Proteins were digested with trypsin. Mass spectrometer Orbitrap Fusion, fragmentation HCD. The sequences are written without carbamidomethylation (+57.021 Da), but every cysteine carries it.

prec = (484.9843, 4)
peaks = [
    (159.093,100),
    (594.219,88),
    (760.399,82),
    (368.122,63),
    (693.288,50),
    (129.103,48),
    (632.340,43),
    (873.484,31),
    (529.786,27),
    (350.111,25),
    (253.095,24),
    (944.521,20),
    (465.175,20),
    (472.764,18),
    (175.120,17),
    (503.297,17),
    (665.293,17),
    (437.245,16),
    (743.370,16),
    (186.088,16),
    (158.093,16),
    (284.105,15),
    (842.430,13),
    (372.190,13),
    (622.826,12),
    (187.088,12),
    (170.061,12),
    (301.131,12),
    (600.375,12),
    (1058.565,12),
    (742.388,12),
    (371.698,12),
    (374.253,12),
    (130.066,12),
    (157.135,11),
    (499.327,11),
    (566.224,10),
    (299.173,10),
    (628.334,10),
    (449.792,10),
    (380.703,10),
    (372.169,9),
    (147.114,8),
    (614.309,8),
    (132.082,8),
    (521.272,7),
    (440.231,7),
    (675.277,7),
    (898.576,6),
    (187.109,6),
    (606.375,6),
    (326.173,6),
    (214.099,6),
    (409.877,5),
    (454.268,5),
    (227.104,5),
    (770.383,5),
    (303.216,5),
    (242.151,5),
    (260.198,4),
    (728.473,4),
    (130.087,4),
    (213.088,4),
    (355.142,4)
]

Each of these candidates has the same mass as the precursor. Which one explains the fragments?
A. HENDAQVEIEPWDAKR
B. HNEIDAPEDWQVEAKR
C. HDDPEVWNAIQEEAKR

The peptide is HDDPEVWNAIQEEAKR (C). The counts of b and y ions that match are 3 for A, 4 for B and 19 for C.

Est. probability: 99%
Fragment matches: y1-17 (158.093) | imm(W) (159.093) | y1 (175.120) | NA internal (186.088) | DP internal (213.088) | PE internal (227.104) | IQ internal (242.151) | b2 (253.095) | NAI internal (299.173) | WN internal (301.131) | y2 (303.216) | PEV internal (326.173) | b3-18 (350.111) | b3 (368.122) | y6-18^2+ (371.698) | WNA internal (372.169) | y6-17^2+ (372.190) | y3 (374.253) | y6^2+ (380.703) | y7^2+ (437.245) | b4 (465.175) | y8^2+ (472.764) | y4 (503.297) | y9-17^2+ (521.272) | y9^2+ (529.786) | a5 (566.224) | b5 (594.219) | y10-17^2+ (614.309) | y10^2+ (622.826) | y5 (632.340) | a6 (665.293) | b6-18 (675.277) | b6 (693.288) | y6-18 (742.388) | y6-17 (743.370) | y6 (760.399) | y7 (873.484) | y8 (944.521) | y9 (1058.565)
Probably mixed in: VKVGDEVDVVGIKPDIKK (4+, m/z 485.29): y1 (147.114) | y5 (600.375) | b6 (628.334) | y6 (728.473) | b8 (842.430) | y8 (898.576)